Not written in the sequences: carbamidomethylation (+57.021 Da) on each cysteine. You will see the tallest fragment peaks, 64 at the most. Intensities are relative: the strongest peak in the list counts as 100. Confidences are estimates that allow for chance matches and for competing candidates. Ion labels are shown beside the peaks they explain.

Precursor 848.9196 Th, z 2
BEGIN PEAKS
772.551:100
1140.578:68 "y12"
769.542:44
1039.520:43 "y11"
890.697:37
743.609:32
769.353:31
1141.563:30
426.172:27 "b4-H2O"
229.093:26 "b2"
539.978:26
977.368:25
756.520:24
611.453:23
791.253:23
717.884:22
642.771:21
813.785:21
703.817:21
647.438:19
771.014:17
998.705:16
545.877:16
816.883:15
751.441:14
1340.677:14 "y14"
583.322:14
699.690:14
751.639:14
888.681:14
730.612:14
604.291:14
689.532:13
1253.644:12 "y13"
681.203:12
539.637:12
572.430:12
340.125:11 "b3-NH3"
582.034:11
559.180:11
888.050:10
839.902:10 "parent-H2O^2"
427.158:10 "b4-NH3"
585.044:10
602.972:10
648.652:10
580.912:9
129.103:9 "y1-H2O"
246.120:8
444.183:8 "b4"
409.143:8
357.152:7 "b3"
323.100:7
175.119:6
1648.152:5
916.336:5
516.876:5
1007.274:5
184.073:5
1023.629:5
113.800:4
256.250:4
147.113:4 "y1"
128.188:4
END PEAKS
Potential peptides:
- NNQSITGTTATTTSTAK: good, 90%
Elemental formula: C67H117N21O30
Bond coverage: 6 of 16
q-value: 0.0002
Protein's organism: Trypanosoma brucei
Neutral mass: 1695.825 Da
Order not shown by the fragments: G7-A16

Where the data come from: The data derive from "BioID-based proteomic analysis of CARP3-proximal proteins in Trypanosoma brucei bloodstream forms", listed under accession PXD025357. The sample analysed here came from Trypanosoma brucei. Peptides were generated by digestion with trypsin. Spectra were acquired on Q Exactive. The peak lists were processed by MaxQuant, which moves fragments of known charge to their 1+ m/z.